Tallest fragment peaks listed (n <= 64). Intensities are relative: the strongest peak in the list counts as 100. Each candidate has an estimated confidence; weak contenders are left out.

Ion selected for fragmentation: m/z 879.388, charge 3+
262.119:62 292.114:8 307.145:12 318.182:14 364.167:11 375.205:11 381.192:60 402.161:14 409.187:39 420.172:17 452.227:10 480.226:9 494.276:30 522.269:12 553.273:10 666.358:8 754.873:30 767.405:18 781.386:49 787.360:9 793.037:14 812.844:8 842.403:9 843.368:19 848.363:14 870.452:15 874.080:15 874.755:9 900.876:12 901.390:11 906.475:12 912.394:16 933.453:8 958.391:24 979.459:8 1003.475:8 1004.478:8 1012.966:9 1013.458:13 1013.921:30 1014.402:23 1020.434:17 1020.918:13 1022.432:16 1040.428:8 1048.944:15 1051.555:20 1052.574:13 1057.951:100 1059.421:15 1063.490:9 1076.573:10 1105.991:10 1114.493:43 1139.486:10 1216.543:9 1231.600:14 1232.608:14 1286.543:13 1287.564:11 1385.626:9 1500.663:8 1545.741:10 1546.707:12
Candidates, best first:
  GFGFIAQDDGGADVFC[+57.0215]HHTAIQTDG, 0.99
Calculated mass: 2635.1398 Da
Backbone bonds with an ion: 16 of 24
Source protein: Cold-shock protein CspA (cspA, Q1DBV4)
Species: Myxococcus xanthus
Peptide ends: one end was not made by the enzyme
Order taken from the database: G1-F2, G10-A12, H18-I21, T23-G25
Labelled peaks: 292.11: y3 | 420.17: y4 | 842.40: y8 | 979.46: y9 | 1139.49: y10 | 1286.54: y11 | 1385.63: y12 | 1500.66: y13 | 843.37: y16²⁺ | 900.88: y17²⁺ | 958.39: y18²⁺ | 1022.43: y19²⁺ | 1057.95: y20²⁺ | 1114.49: y21²⁺ | 1216.54: y23²⁺ | 262.12: b3 | 409.19: b4 | 522.27: b5 | 402.16: y4-H2O | 1013.92: y19-NH3²⁺ | 1048.94: y20-H2O²⁺ | 1105.99: y21-NH3²⁺ | 381.19: a4 | 494.28: a5 | 318.18: internal GFI

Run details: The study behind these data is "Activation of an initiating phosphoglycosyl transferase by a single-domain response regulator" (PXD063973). Species sampled: Myxococcus xanthus DK 1622. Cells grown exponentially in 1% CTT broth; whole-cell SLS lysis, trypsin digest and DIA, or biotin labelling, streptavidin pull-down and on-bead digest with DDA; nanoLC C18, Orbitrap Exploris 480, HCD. Experimental condition: strain: DK1622 background; material: cells. enzyme=trypsin. Run on Orbitrap Exploris 480, fragmented with HCD.